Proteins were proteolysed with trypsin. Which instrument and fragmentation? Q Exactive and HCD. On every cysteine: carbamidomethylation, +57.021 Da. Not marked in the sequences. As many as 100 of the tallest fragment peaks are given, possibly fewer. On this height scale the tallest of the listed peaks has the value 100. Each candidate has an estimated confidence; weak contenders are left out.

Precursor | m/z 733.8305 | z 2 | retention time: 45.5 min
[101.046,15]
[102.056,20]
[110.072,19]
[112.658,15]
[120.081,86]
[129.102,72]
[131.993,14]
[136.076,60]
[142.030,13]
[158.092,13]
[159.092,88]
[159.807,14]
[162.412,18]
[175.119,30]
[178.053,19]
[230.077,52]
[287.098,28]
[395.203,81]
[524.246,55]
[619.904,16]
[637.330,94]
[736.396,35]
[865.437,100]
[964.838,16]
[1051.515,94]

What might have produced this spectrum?
1) DNGEWEVIEGYR | 0.99

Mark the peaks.
102.056  E immonium
136.076  Y immonium
158.092  y1-NH3+
159.092  W immonium
175.119  y1+
230.077  b2+
287.098  b3+
395.203  y3+
524.246  y4+
637.330  y5+
736.396  y6+
865.437  y7+
1051.515  y8+

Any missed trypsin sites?
No missed cleavages.